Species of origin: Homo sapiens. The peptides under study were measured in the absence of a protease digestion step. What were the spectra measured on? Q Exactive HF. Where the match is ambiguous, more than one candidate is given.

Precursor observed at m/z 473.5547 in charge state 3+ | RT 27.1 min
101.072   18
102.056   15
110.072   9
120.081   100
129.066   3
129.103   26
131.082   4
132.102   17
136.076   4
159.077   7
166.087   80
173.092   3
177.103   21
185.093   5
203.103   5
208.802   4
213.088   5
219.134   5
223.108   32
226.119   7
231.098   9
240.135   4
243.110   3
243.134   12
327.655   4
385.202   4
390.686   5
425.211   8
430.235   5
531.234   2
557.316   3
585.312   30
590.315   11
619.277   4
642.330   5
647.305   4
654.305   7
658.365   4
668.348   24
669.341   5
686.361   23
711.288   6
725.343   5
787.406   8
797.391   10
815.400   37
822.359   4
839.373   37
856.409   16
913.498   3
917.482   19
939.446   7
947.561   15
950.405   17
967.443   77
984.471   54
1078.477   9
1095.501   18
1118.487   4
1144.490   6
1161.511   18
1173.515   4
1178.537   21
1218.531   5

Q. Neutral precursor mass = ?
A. Computed: 1417.642 Da. Method: (m/z − 1.00728) × 3.

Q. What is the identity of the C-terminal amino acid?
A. F = phenylalanine.

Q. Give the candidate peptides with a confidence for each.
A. KQMEHANQQTGF, probability 99%

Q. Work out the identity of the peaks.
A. 120.081 [imm F], 166.087 [y1], 967.443 [b8], 223.108 [y2], 1178.537 [b10-H2O], 1095.501 [b9], 101.072 [imm Q], 102.056 [imm E], 110.072 [imm H], 1078.477 [b9-NH3], 939.446 [a8], 159.077 [int(TG)], 654.305 [b5], 1144.490 [y10-H2O], 725.343 [b6], 822.359 [b7-NH3], 327.655 [b5²⁺], 240.135 [b2-NH3], 131.082 [int(TG-CO)], 243.110 [int(NQ)]

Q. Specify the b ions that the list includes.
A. b5, b6, b8 and b9.

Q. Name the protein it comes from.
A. G protein pathway suppressor 2 (GPS2, Q13227), residues 254 to 265.

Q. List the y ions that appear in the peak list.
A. y1 and y2.